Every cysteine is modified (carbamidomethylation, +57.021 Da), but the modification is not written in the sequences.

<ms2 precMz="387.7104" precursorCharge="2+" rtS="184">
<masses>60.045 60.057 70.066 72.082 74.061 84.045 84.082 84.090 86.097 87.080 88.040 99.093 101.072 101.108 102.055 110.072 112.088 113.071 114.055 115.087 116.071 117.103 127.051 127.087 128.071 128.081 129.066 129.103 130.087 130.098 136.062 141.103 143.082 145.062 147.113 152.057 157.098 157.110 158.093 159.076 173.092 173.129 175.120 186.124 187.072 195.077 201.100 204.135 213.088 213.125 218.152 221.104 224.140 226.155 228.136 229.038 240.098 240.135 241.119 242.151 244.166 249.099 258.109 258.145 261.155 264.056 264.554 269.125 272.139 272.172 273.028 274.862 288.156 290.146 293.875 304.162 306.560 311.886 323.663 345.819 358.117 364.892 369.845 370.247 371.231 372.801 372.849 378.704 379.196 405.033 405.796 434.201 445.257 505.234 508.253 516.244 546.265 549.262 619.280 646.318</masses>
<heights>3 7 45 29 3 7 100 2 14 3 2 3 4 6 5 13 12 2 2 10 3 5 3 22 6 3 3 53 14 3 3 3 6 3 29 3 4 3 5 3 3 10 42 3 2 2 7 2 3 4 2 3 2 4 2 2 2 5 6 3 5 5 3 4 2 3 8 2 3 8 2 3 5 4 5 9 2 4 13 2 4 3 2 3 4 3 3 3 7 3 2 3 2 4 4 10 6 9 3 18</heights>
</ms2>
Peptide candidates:
- KPSASER	0.85
- something unlisted	0.15
Share of listed intensity explained: 39%; Bonds covered: 4 of 6; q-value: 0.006; Neutral mass: 773.406 Da; Order not shown by the fragments: S3-S5
Interpreted peaks: 60.045 Imm-S; 70.066 Imm-P; 84.045 Imm-E-H2O; 84.082 Imm-K-NH3; 101.108 a_1; 102.055 Imm-E; 112.088 Imm-R-NH3; 157.110 y_1-H2O; 158.093 y_1-NH3; 175.120 y_1; 226.155 b_2; 304.162 y_2; 323.663 y_6 2+; 378.704 parent-H2O 2+; 379.196 parent-NH3 2+; 549.262 y_5; 646.318 y_6

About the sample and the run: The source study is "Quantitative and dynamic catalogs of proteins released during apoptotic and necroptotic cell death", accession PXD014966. The biological material was derived from Homo sapiens. Experimental condition: time: 7 h; method: label-free. The proteins underwent trypsin digestion. Fragment ions were generated by HCD.